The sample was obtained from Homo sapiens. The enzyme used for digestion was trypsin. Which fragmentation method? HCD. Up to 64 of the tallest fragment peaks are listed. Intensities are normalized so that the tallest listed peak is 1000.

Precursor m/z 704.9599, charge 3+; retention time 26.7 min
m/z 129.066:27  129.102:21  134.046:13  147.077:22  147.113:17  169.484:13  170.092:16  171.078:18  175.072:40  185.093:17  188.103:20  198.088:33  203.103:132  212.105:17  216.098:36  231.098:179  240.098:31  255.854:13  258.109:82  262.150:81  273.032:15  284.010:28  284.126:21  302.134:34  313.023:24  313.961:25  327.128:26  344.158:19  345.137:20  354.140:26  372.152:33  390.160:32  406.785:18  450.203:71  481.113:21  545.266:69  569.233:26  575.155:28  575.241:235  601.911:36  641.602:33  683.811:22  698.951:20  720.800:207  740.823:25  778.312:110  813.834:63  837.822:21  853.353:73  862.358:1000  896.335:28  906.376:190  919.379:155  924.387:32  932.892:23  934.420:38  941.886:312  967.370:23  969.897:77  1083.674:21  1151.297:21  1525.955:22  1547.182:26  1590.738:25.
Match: SSTNPADSRTEASEDDMGDK
Probability correct: 99%
PTMs: none | Formula: C80H129N25O40S | Precursor error: +1.4 ppm | Protein: Receptor expression-enhancing protein 2 (REEP2, Q9BRK0) | Taxon: Homo sapiens | Residues the ladder does not order: S8-E11, S13-D16, M17-D19
Labelled peaks:
129.102,y1-H2O
147.077,a2
147.113,y1
175.072,b2
188.103,int. TN-CO
198.088,int. TN-H2O
203.103,int. TE-CO
212.105,int. NP
216.098,int. TN
231.098,int. TE
258.109,b3-H2O
284.126,int. PAD
302.134,y3-NH3
372.152,b4-H2O
390.160,b4
450.203,y4
698.951,precursor-H2O^3+
720.800,y13^2+
778.312,y14^2+
813.834,y15^2+
853.353,y16-H2O^2+
862.358,y16^2+
896.335,y8
919.379,y17^2+
967.370,y9
969.897,y18^2+